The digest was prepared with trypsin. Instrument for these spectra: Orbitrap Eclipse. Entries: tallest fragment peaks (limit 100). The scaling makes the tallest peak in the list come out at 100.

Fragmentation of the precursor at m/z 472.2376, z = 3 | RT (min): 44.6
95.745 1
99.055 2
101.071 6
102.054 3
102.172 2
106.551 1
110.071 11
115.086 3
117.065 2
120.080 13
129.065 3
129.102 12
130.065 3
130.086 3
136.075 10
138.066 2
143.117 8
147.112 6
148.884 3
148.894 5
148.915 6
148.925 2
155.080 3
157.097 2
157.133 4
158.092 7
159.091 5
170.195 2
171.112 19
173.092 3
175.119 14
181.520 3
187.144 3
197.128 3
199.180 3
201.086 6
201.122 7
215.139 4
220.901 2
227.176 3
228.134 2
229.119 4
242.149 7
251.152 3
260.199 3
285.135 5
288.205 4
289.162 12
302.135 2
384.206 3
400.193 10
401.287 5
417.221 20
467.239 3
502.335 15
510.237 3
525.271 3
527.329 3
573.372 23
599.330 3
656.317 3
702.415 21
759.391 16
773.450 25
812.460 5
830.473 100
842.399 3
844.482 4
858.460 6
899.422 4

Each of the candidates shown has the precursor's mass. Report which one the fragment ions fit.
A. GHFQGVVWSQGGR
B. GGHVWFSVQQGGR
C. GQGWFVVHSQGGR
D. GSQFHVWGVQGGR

Answer: D
Matches (b and y ions) = 3 for A, 3 for B, 3 for C and 8 for D.

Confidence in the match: very strong
Ions assigned: Imm-Q (101.071), Imm-H (110.071), a2 (117.065), Imm-F (120.080), y1-NH3 (158.092), Imm-W (159.091), y1 (175.119), y3 (289.162), internal-FHV (384.206), y4-NH3 (400.193), y4 (417.221), b6 (656.317), y7 (759.391), b7 (842.399), y8 (858.460), b8 (899.422)
Further peaks fit a co-eluting peptide: IGAEATLLR (2+, m/z 472.28): b2 (171.112), b3 (242.149), y2 (288.205), y3 (401.287), y4 (502.335), y5 (573.372), y6 (702.415), y7 (773.450), y8 (830.473)